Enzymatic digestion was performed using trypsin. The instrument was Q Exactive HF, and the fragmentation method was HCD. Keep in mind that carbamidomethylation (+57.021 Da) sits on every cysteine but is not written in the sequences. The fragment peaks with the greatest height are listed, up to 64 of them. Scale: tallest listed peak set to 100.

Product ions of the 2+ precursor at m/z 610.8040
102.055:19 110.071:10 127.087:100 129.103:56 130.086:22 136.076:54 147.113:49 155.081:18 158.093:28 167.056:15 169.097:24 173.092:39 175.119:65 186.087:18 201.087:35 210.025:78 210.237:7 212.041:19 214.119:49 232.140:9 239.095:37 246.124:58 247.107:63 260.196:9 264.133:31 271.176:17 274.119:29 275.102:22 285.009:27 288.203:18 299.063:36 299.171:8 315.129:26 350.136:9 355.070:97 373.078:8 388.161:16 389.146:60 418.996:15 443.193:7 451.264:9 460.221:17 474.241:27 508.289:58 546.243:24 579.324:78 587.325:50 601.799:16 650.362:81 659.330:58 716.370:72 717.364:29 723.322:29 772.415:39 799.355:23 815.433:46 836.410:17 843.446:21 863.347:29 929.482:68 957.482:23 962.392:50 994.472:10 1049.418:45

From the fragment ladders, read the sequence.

The precursor ion (m/z 610.8040, charge 2+) has a neutral mass of 1219.593 Da.

y series, reading in from the C-terminus, initial value water plus a proton (19.018):
y1 175.119: +156.101 = R
y2 232.140: +57.021 = G
y4 474.241: +242.101 = a gap that may be N + Q (this step gives no order)
y5 587.325: +113.084 = L/I
y6 716.370: +129.045 = E
y7 815.433: +99.063 = V
y8 929.482: +114.049 = N
Delta (MH+ - last y): 291.12 = a gap that may be Q + Y (this step gives no order)

From these steps alone: <291.12>NVEL<242.101>GR. Mass does not tell L from I, so L stands for either.

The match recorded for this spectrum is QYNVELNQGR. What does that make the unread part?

291.12 = QY (calculated 291.122)
242.101 = NQ (calculated 242.102)
The whole peptide comes to 1219.595 Da, against 1219.593 measured.

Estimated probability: 99%
Annotation: [(102.055, "E immonium"), (136.076, "Y immonium"), (158.093, "y1-NH3"), (175.119, "y1"), (232.140, "y2"), (264.133, "a2"), (274.119, "b2-H2O"), (275.102, "b2-NH3"), (388.161, "b3-H2O"), (389.146, "b3-NH3"), (474.241, "y4"), (587.325, "y5"), (601.799, "precursor-H2O++"), (716.370, "y6"), (815.433, "y7"), (929.482, "y8")]